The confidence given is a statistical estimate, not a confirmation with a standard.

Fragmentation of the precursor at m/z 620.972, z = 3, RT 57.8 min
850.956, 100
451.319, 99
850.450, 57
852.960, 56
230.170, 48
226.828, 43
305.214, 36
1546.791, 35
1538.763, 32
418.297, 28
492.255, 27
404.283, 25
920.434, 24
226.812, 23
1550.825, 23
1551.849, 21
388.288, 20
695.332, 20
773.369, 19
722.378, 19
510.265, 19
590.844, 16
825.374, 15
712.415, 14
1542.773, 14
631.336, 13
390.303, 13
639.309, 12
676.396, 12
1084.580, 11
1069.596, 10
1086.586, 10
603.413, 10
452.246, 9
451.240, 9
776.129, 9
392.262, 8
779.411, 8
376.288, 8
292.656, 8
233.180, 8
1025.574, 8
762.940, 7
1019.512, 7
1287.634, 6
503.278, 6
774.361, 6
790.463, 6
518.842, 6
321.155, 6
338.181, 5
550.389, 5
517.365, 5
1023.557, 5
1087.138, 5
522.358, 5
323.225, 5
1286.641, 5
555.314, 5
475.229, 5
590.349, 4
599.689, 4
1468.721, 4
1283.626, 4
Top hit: (+304.21)-M(+15.99)DQFVFGSHPYGR
Est. probability: 90%
Elemental formula: C78[13C]7H122N20[15N]2O23S
Monoisotopic mass: 1859.8949 Da
Matched intensity: 19%
Observed mass: 1859.894 Da
Fragment matches:
* 305.21 = tag ion
* 452.25 = b1+
* 475.23 = y4-NH3+
* 492.26 = y4+
* 503.28 = b2-CH4SO+
* 510.27 = y9++
* 631.34 = b3-CH4SO+
* 639.31 = y11-NH3++
* 695.33 = b3+
* 773.37 = y7+
* 825.37 = b4-NH3+
* 920.43 = y8+
* 1019.51 = y9+

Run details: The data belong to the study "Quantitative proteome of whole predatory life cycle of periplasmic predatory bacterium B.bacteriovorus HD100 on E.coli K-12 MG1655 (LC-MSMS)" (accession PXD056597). Organism of origin: Bdellovibrio bacteriovorus HD100. Recorded for this sample: strain: HD100 and K-12 MG1655; material: cell pellet; genotype: wild type; medium: Ca/HEPES buffer. Proteins were subjected to digestion with trypsin. The instrument in this experiment was Orbitrap Fusion Lumos.